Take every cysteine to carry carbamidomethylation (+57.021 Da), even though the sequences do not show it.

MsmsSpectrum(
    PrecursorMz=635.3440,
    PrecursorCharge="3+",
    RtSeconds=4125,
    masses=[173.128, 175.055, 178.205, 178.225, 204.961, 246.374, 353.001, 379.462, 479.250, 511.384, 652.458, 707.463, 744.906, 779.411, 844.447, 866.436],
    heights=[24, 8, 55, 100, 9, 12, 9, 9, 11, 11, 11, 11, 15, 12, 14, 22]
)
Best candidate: SIQSGPLK[GG]ISSVSEVMK - 60%
Matched peaks:
  173.128 a2
  744.906 y13²⁺
  779.411 y7
  866.436 y8

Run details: Derived from Homo sapiens. Sample details: strain: HEK293T; material: cells; extract: K-ε-GG ubiquitin remnant peptide enrichment. For digestion, trypsin was used. Instrument = Orbitrap Fusion Lumos; fragmentation = HCD.